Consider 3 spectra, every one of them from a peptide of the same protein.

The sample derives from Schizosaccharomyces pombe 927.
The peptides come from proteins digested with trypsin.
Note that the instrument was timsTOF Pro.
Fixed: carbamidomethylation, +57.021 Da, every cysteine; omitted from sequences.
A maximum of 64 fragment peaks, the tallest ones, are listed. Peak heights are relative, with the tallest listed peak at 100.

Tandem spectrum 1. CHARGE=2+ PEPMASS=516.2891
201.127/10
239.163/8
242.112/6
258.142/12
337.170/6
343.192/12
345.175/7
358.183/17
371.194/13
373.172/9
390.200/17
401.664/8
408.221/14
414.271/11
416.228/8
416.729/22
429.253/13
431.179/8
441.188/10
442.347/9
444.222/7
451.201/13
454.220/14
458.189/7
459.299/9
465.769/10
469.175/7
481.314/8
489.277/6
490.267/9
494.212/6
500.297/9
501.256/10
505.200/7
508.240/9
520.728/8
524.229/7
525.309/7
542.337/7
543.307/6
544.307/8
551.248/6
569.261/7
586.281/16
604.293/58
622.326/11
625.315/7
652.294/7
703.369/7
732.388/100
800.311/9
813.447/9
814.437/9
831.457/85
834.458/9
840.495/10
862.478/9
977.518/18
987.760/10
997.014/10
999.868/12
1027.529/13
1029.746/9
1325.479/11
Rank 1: TVVKDVNEK [99%]
Fragment assignments:
390.200: y3
604.293: y5
732.388: y6
831.457: y7
416.228: y7++
465.769: y8++
543.307: b5
258.142: y2-H2O
373.172: y3-NH3
586.281: y5-H2O
358.183: y6-NH3++
813.447: y7-H2O
814.437: y7-NH3
525.309: b5-H2O
458.189: int DVNE

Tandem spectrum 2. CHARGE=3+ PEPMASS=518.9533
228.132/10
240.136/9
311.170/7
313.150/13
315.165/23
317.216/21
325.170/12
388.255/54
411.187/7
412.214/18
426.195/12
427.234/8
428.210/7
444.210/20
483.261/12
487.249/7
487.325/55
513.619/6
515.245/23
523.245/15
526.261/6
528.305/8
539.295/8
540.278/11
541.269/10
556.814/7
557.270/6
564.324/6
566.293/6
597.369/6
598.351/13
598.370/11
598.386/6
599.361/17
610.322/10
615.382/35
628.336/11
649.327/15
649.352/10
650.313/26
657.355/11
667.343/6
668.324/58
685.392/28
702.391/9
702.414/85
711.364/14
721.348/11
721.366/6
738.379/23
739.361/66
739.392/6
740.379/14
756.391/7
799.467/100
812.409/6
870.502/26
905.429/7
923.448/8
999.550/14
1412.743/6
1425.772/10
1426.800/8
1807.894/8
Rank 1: QLGEKEAPSQVAGLK [99%]
Fragment assignments:
317.216: y3
388.255: y4
487.325: y5
615.382: y6
702.414: y7
799.467: y8
870.502: y9
999.550: y10
564.324: y11++
657.355: y13++
1426.800: y14
428.210: b4
756.391: b7
598.351: y6-NH3
685.392: y7-NH3
411.187: b4-NH3
667.343: b6-H2O
668.324: b6-NH3
738.379: b7-H2O
739.361: b7-NH3
923.448: b9-NH3
526.261: b10-NH3++
313.150: int PSQ
315.165: int GEK
444.210: int GEKE
540.278: int PSQVAG

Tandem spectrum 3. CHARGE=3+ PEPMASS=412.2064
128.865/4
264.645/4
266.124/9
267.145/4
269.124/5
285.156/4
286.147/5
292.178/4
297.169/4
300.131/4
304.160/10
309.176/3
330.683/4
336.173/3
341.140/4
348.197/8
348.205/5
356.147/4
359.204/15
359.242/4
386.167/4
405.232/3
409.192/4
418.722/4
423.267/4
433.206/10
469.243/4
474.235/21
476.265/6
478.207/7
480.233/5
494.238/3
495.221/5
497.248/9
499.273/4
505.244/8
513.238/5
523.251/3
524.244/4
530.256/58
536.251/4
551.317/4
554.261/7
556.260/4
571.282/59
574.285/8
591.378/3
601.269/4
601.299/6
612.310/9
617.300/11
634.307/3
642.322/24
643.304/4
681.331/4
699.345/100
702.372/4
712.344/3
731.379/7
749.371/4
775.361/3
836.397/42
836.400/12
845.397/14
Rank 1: FNKDLSPEER [99%]
Fragment assignments:
304.160: y2
433.206: y3
530.256: y4
617.300: y5
845.397: y7
505.244: b4
286.147: y2-H2O
513.238: y4-NH3
601.299: b5-NH3
356.147: int PEE

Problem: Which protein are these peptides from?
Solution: Probable NADH-ubiquinone oxidoreductase C947.15c, mitochondrial (SPBC947.15c, O43090).

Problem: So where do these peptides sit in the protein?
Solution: FNKDLSPEER (242-251), TVVKDVNEK (330-338), QLGEKEAPSQVAGLK (452-466).

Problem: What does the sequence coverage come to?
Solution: Sequence coverage is 6% (34 of 551 residues).